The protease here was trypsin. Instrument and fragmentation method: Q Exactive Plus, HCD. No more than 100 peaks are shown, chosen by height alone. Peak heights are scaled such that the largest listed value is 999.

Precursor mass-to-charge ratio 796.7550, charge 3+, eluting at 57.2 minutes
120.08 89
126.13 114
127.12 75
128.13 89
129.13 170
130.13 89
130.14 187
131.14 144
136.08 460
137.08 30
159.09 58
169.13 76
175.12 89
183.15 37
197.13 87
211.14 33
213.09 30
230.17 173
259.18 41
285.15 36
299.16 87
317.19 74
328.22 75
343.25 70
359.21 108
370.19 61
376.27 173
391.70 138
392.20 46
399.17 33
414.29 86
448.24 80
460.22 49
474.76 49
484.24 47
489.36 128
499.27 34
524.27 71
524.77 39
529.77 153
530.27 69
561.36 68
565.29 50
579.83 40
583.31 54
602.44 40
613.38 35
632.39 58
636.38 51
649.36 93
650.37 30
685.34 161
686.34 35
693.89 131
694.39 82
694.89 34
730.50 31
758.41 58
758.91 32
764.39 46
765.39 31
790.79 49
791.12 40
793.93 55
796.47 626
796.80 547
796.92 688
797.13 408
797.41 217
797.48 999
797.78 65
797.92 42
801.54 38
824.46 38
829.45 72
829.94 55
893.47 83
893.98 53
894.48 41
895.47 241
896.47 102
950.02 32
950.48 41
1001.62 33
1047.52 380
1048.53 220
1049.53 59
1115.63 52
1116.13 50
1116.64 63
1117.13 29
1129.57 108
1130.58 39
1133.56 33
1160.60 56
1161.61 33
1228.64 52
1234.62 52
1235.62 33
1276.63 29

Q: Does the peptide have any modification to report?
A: Yes, the following: a TMT 6/10/11-plex tag on the N-terminus.

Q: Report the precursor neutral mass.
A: The calculation (m/z − 1.00728) × 3 returns 2387.243 Da.

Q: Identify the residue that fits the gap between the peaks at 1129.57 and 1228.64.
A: Peak-to-peak difference 99.07; matches valine (V), residue mass 99.07.

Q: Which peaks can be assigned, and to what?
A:
* 175.12 = y(1)
* 649.36 = y(5)
* 764.39 = y(6)
* 1047.52 = y(8)
* 524.27 = y(8)(2+)
* 1160.60 = y(9)
* 499.27 = b(3)
* 685.34 = b(5)
* 895.47 = b(7)
* 1129.57 = b(9)
* 1228.64 = b(10)
* 399.17 = int(PWD)
* 120.08 = immonium F
* 136.08 = immonium Y
* 159.09 = immonium W
* 230.17 = intact tag
* 126.13 = reporter ion
* 127.12 = reporter ion
* 128.13 = reporter ion
* 129.13 = reporter ion
* 130.13 = reporter ion
* 130.14 = reporter ion
* 131.14 = reporter ion
* 137.08 = immonium Y isotope
* 524.77 = y(8)(2+) isotope
* 650.37 = y(5) isotope
* 686.34 = b(5) isotope
* 765.39 = y(6) isotope
* 896.47 = b(7) isotope
* 1048.53 = y(8) isotope
* 1049.53 = y(8) 2nd isotope
* 1130.58 = b(9) isotope
* 1161.61 = y(9) isotope

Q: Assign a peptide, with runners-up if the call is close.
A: [TMT6plex]-GPDGEPLYAVIPWDVFVER
Posterior probability: 99%

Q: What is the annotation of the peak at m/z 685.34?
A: The peak at m/z 685.34 comes from b(5), that is, the first 5 residues (GPDGE), charge 1+.

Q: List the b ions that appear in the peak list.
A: b3, b5, b7, b9 and b10.

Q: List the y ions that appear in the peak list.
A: y1, y5, y6, y8 and y9.